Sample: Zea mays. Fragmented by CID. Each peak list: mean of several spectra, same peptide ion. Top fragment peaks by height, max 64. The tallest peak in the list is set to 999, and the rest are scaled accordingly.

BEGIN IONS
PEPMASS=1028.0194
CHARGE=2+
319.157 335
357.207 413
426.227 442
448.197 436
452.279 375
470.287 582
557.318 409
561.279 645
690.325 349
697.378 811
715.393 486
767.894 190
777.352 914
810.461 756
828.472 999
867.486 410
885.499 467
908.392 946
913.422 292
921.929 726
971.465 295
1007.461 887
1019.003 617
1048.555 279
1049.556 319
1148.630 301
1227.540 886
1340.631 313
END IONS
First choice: IVGSLSGTLGYVMSELEDGK
Chance of being right: 99%
Share of listed intensity explained: 94%; Order not shown by the fragments: G3-S4, G7-T8, D18-K20
Fragment annotation: y3+ 319.157, b4+ 357.207, y4+ 448.197, b5-H2O+ 452.279, b5+ 470.287, b6+ 557.318, y5+ 561.279, y6+ 690.325, b8-H2O+ 697.378, b8+ 715.393, y7+ 777.352, b9-H2O+ 810.461, b9+ 828.472, b10-H2O+ 867.486, b10+ 885.499, y8+ 908.392, y18-NH3++ 913.422, y18++ 921.929, y19++ 971.465, y9+ 1007.461, p-H2O++ 1019.003, b11+ 1048.555, b11+ 13C 1049.556, y11+ 1227.540, y12+ 1340.631